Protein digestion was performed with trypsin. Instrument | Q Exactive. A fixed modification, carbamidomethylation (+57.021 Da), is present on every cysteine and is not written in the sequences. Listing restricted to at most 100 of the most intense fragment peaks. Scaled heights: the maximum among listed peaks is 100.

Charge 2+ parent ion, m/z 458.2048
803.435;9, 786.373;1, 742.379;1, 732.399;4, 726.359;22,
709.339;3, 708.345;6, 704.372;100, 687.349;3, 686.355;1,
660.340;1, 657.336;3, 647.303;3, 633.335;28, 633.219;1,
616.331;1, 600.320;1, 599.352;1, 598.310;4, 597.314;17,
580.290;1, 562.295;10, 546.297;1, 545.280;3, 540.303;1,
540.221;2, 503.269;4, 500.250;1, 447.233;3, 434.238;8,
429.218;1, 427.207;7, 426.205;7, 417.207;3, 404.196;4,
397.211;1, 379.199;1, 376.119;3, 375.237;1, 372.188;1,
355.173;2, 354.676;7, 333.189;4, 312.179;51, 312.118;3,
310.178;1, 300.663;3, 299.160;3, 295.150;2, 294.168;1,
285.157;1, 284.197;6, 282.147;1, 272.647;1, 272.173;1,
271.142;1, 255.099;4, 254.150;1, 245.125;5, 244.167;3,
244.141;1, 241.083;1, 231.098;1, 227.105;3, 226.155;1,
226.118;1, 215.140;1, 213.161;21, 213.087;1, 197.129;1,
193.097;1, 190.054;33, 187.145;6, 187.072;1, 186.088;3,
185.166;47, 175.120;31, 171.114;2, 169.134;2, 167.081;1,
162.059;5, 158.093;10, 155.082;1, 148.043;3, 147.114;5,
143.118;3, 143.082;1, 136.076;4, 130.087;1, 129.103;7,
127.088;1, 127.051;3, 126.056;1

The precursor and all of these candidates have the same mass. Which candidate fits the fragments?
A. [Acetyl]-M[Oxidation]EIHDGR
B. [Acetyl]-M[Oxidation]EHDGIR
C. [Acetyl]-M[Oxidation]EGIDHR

C - [Acetyl]-M[Oxidation]EGIDHR. b and y ion matches: 5 for A, 5 for B and 8 for C.

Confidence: very strong
Fragment assignments: 175.120: y1, 312.179: y2, 427.207: y3, 597.314: y5, 299.160: y5++, 726.359: y6, 190.054: b1, 376.119: b3, 158.093: y1-NH3, 294.168: y2-H2O, 295.150: y2-NH3, 580.290: y5-NH3, 708.345: y6-H2O, 354.676: y6-H2O++, 255.099: b2-CH4SO, 312.118: b3-CH4SO, 162.059: a1, 426.205: prec-CH4SO++